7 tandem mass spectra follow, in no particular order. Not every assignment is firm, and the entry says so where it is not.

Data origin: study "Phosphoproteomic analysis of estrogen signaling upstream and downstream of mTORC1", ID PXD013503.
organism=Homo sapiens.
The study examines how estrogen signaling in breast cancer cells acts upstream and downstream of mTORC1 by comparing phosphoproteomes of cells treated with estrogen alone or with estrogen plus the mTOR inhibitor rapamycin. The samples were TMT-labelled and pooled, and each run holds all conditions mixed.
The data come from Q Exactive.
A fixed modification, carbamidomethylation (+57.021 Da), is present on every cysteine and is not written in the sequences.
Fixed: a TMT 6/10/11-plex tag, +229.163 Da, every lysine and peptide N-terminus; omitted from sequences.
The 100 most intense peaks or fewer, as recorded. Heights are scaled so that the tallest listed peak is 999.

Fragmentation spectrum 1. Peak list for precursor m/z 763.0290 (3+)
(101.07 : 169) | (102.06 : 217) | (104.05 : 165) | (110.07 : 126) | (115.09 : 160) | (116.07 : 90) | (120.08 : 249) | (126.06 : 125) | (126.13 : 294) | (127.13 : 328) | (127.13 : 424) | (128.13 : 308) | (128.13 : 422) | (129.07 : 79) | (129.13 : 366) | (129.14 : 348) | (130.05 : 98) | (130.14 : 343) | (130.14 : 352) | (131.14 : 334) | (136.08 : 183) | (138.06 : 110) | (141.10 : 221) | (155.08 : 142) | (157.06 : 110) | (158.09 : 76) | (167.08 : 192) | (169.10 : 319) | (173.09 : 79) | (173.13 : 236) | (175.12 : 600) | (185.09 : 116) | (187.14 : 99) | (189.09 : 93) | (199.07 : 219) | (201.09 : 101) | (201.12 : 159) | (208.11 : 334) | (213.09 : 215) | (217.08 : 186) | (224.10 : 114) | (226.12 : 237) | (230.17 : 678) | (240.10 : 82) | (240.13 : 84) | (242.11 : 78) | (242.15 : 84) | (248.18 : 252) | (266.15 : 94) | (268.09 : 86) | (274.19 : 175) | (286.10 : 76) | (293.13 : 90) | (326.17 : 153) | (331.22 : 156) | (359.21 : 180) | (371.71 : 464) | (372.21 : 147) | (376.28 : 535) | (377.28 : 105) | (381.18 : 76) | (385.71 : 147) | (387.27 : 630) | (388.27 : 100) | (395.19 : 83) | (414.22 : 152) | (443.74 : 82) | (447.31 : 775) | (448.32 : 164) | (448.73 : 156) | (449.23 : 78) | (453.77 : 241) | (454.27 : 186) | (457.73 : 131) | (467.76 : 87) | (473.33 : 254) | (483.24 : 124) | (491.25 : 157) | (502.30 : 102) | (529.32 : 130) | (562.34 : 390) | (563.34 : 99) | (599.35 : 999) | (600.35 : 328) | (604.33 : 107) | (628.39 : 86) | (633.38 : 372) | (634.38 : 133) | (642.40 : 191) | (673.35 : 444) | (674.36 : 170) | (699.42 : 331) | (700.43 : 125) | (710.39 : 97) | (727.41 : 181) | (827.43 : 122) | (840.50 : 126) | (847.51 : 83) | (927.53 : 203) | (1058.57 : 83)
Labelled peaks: none made
Proposed sequence: no peptide assigned
Precursor neutral mass: 2286.065 Da

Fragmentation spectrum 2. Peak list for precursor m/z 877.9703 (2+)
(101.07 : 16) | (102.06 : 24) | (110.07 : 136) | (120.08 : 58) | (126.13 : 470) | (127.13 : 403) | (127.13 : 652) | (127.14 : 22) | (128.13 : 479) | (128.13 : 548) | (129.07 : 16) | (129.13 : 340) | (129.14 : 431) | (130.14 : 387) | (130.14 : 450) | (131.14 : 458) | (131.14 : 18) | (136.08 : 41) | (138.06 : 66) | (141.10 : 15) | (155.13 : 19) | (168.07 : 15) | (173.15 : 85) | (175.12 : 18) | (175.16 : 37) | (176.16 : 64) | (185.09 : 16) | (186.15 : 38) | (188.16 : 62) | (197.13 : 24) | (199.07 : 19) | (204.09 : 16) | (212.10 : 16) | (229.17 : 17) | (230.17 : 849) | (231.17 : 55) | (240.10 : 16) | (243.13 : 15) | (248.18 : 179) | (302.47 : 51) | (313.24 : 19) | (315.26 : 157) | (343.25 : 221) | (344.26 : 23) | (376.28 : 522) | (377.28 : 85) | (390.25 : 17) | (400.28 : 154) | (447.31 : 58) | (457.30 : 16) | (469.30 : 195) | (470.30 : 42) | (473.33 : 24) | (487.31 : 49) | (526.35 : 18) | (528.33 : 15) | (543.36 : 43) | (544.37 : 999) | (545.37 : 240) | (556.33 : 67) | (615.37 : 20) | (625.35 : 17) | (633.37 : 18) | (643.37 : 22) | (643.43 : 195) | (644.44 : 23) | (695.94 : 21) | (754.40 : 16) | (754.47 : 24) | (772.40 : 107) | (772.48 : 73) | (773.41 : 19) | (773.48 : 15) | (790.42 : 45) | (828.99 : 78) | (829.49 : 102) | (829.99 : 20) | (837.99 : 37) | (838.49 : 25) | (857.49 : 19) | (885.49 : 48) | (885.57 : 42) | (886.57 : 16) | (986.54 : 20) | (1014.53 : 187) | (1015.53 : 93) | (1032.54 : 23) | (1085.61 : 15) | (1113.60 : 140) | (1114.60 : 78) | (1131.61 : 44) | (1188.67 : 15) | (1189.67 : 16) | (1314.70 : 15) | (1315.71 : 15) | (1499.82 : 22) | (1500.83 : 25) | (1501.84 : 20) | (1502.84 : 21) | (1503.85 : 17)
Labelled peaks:
* 102.06 = E immonium
* 126.13 = reporter
* 127.13 = reporter
* 127.13 = reporter
* 127.14 = reporter
* 128.13 = reporter
* 128.13 = reporter
* 129.13 = reporter
* 129.14 = reporter
* 130.14 = reporter
* 130.14 = reporter
* 131.14 = reporter
* 131.14 = reporter
* 197.13 = VP internal
* 230.17 = intact tag
* 231.17 = intact tag iso1
* 243.13 = EI internal
* 315.26 = a1
* 343.25 = b1
* 344.26 = b1 iso1
* 376.28 = y1
* 377.28 = y1 iso1
* 400.28 = b2
* 447.31 = y2
* 469.30 = b3-H3PO4
* 470.30 = b3-H3PO4 iso1
* 526.35 = y3-H2O
* 544.37 = y3
* 545.37 = y3 iso1
* 556.33 = b4-H3PO4
* 643.37 = b5-H3PO4
* 643.43 = y4
* 644.44 = y4 iso1
* 754.47 = y5-H2O
* 772.40 = b6-H3PO4
* 772.48 = y5
* 773.41 = b6-H3PO4 iso1
* 773.48 = y5 iso1
* 828.99 = prec-H3PO4²⁺
* 829.49 = prec-H3PO4²⁺ iso1
* 829.99 = prec-H3PO4²⁺ iso2
* 885.49 = b7-H3PO4
* 885.57 = y6
* 886.57 = y6 iso1
* 1014.53 = b8-H3PO4
* 1015.53 = b8-H3PO4 iso1
* 1113.60 = b9-H3PO4
* 1114.60 = b9-H3PO4 iso1
* 1188.67 = y9
* 1189.67 = y9 iso1
Proposed sequence: LGS[Phospho]SSEIEVPAK
Confidence: 45%
Runners-up: LGSS[Phospho]SEIEVPAK - 35%; LGSSS[Phospho]EIEVPAK - 15%
The peaks do not settle the modification site.
Protein: MICOS complex subunit MIC27 (APOOL, Q6UXV4)
Precursor neutral mass: 1753.926 Da

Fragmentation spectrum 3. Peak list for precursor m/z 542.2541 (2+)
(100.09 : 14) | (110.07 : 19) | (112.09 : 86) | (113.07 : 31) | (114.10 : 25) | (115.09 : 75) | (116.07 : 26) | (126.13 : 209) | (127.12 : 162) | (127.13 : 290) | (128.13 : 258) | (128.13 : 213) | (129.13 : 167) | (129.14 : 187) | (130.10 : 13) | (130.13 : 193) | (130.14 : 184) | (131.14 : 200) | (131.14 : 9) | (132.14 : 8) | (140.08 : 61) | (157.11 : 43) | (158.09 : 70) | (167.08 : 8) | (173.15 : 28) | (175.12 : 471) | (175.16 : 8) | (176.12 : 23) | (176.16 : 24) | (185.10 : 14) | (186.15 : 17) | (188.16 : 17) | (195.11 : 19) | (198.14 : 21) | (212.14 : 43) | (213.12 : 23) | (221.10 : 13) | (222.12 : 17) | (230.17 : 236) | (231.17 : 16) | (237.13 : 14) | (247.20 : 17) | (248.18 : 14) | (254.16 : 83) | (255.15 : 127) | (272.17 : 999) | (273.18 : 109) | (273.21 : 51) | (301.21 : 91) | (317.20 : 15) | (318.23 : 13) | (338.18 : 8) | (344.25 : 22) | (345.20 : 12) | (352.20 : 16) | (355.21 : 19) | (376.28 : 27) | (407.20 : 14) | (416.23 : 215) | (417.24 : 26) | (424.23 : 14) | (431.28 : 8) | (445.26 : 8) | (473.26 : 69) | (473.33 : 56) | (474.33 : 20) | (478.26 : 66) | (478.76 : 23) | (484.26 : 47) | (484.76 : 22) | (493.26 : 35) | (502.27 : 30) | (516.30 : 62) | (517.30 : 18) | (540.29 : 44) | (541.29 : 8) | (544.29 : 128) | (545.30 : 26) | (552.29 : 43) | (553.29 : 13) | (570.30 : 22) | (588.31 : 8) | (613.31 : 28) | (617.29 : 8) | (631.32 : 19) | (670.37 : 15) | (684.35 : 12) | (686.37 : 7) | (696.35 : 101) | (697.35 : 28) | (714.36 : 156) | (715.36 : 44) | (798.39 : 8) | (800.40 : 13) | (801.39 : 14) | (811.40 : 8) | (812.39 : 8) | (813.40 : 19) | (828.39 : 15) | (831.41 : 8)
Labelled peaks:
* 112.09 = R-NH3 immonium
* 126.13 = reporter
* 127.12 = reporter
* 127.13 = reporter
* 128.13 = reporter
* 128.13 = reporter
* 129.13 = reporter
* 129.14 = reporter
* 130.13 = reporter
* 130.14 = reporter
* 131.14 = reporter
* 131.14 = reporter
* 132.14 = reporter iso1
* 157.11 = y1-H2O
* 158.09 = y1-NH3
* 175.12 = y1
* 176.12 = y1 iso1
* 230.17 = intact tag
* 231.17 = intact tag iso1
* 254.16 = y2-H2O
* 255.15 = y2-NH3
* 272.17 = y2
* 273.18 = y2 iso1
* 273.21 = a1
* 301.21 = b1
* 355.21 = y3-H3PO4
* 416.23 = b2
* 417.24 = b2 iso1
* 445.26 = a3
* 473.26 = b3
* 493.26 = prec-H3PO4²⁺
* 516.30 = a4
* 517.30 = a4 iso1
* 544.29 = b4
* 545.30 = b4 iso1
* 570.30 = y6-H3PO4
* 613.31 = b5-H2O
* 631.32 = b5
* 714.36 = b6-H3PO4
* 715.36 = b6-H3PO4 iso1
Proposed sequence: ADGAST[Phospho]PR
Confidence: 98%
Monoisotopic mass: 1082.4960 Da
Protein: Frizzled-6 (FZD6, O60353)
Precursor neutral mass: 1082.494 Da
Order not shown by the fragments: none

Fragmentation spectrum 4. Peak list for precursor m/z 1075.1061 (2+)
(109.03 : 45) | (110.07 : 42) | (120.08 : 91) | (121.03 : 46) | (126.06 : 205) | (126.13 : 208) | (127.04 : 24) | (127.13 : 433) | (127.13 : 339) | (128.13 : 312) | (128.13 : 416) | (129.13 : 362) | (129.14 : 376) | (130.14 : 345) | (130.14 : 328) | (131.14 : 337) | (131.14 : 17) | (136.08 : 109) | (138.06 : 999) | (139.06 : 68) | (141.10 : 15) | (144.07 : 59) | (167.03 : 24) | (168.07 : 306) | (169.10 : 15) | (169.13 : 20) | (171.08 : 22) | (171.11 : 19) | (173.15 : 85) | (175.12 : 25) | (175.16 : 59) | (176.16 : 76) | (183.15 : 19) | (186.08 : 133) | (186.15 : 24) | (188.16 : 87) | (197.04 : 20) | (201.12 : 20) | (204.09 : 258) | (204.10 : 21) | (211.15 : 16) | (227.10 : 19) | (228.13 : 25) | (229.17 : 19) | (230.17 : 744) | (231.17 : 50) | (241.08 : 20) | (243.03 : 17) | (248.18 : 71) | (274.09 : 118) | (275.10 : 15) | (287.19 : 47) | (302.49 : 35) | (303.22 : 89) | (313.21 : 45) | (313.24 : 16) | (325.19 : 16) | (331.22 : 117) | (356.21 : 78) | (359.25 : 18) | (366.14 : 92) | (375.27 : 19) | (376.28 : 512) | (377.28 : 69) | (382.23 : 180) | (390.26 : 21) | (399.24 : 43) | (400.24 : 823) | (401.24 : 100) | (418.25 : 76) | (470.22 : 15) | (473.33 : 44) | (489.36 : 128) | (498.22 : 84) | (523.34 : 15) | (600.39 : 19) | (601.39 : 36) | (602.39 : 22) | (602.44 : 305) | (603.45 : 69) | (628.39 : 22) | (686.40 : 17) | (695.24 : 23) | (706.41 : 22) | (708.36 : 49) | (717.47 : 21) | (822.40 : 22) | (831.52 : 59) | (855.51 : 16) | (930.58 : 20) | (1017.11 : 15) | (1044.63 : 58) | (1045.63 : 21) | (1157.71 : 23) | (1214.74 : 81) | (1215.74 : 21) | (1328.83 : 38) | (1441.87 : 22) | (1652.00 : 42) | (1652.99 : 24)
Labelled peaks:
* 126.13 = reporter
* 127.13 = reporter
* 127.13 = reporter
* 128.13 = reporter
* 128.13 = reporter
* 129.13 = reporter
* 129.14 = reporter
* 130.14 = reporter
* 130.14 = reporter
* 131.14 = reporter
* 131.14 = reporter
* 230.17 = intact tag
* 231.17 = intact tag iso1
* 303.22 = a1
* 325.19 = PIN internal
* 331.22 = b1
* 359.25 = y1-NH3
* 376.28 = y1
* 377.28 = y1 iso1
* 400.24 = b2-H3PO4
* 401.24 = b2-H3PO4 iso1
* 470.22 = a2
* 489.36 = y2
* 498.22 = b2
* 602.44 = y3
* 603.45 = y3 iso1
* 708.36 = b4
* 717.47 = y4
* 822.40 = b5
* 831.52 = y5
* 930.58 = y6
* 1044.63 = y7
* 1045.63 = y7 iso1
* 1157.71 = y8
* 1214.74 = y9
* 1215.74 = y9 iso1
* 1441.87 = y11
* 1652.00 = y13
* 1652.99 = y13 iso1
Proposed sequence: TS[Phospho]PINLGLNVNDLLK
Confidence: 98%
Monoisotopic mass: 2148.1961 Da
Protein: Protein Tob1 (TOB1, P50616)
Precursor neutral mass: 2148.198 Da
Order not shown by the fragments: P3-I4

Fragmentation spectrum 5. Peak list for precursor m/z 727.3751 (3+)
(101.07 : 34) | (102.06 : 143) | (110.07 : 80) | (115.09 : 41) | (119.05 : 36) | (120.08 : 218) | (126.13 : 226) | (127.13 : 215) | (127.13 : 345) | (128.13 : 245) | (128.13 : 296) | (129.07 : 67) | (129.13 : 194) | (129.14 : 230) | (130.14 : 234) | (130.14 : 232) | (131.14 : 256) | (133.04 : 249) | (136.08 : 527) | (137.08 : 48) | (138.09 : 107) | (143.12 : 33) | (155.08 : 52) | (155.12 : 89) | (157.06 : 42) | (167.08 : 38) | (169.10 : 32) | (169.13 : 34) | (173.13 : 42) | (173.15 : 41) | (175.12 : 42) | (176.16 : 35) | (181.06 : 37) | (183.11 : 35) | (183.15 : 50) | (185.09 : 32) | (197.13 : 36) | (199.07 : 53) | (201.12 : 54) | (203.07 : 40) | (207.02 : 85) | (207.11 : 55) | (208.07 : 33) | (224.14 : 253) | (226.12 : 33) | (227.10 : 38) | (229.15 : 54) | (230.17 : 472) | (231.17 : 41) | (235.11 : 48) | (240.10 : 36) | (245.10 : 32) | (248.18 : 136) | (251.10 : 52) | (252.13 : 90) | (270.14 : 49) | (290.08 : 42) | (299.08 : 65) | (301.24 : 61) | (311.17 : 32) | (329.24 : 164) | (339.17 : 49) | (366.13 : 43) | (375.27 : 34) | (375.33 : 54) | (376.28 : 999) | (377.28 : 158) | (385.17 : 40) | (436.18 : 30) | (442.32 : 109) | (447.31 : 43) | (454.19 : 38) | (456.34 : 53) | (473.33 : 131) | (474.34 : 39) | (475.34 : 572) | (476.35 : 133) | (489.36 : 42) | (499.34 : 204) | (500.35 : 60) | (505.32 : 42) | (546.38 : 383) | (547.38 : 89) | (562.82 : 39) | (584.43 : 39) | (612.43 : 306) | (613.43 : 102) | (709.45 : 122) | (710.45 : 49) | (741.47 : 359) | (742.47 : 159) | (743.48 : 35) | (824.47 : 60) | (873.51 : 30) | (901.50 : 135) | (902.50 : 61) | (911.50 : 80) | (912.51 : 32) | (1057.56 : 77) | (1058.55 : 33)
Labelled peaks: none made
Proposed sequence: unassigned
Precursor neutral mass: 2179.103 Da

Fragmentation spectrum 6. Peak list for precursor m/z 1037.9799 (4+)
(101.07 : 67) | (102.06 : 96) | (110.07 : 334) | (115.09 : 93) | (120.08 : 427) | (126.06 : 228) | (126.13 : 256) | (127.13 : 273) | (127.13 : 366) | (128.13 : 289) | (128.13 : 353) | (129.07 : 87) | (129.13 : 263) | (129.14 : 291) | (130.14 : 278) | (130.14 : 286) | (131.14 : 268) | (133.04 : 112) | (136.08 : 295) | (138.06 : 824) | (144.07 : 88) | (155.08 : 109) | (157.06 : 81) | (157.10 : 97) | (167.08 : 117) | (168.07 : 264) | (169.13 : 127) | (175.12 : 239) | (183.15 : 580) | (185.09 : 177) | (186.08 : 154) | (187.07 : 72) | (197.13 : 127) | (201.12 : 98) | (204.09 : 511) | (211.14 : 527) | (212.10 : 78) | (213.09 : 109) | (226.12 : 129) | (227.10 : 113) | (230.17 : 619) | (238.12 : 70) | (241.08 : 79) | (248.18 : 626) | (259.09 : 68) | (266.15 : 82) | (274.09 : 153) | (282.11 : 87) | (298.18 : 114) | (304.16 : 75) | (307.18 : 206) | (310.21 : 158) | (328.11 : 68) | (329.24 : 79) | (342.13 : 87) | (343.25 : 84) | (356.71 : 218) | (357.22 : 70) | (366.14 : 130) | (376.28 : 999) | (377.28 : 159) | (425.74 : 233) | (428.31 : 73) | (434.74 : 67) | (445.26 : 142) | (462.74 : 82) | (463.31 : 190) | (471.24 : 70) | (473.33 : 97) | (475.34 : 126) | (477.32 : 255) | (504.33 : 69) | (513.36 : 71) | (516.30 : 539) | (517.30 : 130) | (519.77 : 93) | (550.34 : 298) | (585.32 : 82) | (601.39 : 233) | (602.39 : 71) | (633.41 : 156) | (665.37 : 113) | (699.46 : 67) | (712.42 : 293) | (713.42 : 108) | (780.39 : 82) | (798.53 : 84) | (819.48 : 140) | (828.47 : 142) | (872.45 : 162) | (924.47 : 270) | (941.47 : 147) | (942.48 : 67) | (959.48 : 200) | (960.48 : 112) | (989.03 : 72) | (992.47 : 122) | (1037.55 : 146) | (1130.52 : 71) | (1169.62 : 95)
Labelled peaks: none made
Proposed sequence: none found
Precursor neutral mass: 4147.890 Da

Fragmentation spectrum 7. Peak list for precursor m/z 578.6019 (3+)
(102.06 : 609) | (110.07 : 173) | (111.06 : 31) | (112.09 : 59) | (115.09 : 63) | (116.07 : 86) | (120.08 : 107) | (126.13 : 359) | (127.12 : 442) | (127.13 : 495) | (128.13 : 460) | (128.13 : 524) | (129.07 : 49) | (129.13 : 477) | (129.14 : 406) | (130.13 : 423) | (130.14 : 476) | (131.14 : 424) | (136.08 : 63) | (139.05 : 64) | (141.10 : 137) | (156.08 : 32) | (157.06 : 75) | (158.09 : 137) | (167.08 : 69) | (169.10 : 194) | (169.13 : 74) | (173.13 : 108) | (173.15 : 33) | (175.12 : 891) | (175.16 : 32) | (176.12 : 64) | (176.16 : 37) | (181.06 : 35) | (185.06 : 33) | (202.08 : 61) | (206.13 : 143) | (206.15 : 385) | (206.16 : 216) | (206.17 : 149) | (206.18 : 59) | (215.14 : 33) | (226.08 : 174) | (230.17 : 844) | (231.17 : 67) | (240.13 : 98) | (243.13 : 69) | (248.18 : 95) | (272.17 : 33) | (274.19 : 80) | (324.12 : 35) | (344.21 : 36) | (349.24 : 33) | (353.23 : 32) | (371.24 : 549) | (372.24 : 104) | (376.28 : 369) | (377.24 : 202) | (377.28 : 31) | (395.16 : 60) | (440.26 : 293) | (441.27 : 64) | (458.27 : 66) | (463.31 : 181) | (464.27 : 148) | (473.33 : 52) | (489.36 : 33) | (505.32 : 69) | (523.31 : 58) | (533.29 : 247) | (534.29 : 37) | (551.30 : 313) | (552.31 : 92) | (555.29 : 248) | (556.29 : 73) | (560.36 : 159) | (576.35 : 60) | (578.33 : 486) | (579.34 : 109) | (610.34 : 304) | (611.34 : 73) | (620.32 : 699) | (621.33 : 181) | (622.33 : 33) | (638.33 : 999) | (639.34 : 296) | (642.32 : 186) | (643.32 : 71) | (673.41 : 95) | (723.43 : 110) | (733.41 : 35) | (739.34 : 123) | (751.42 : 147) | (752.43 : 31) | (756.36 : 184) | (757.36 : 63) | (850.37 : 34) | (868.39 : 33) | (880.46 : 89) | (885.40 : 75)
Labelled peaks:
* 102.06 = E immonium
* 112.09 = R-NH3 immonium
* 120.08 = F immonium
* 126.13 = reporter
* 127.12 = reporter
* 127.13 = reporter
* 128.13 = reporter
* 128.13 = reporter
* 129.13 = reporter
* 129.14 = reporter
* 130.13 = reporter
* 130.14 = reporter
* 131.14 = reporter
* 158.09 = y1-NH3
* 175.12 = y1
* 176.12 = y1 iso1
* 202.08 = NS internal
* 215.14 = IE-CO internal
* 230.17 = intact tag
* 231.17 = intact tag iso1
* 243.13 = IE internal
* 274.19 = y2
* 349.24 = a1
* 353.23 = y3-H2O
* 371.24 = y3
* 372.24 = y3 iso1
* 377.24 = b1
* 440.26 = y4-H3PO4
* 441.27 = y4-H3PO4 iso1
* 464.27 = b2
* 523.31 = a3
* 533.29 = b3-H2O
* 534.29 = b3-H2O iso1
* 551.30 = b3
* 552.31 = b3 iso1
* 555.29 = y5-H3PO4
* 556.29 = y5-H3PO4 iso1
* 610.34 = a4
* 611.34 = a4 iso1
* 620.32 = b4-H2O
* 621.33 = b4-H2O iso1
* 622.33 = b4-H2O iso2
* 638.33 = b4
* 639.34 = b4 iso1
* 642.32 = y6-H3PO4
* 643.32 = y6-H3PO4 iso1
* 723.43 = a5
* 733.41 = b5-H2O
* 751.42 = b5
* 752.43 = b5 iso1
* 756.36 = y7-H3PO4
* 757.36 = y7-H3PO4 iso1
* 880.46 = b6
* 885.40 = y8-H3PO4
Proposed sequence: FSSSIENSDS[Phospho]PVR
Confidence: 95%
Monoisotopic mass: 1732.7872 Da
Protein: Supervillin (SVIL, O95425)
Precursor neutral mass: 1732.784 Da
Order not shown by the fragments: N7-S10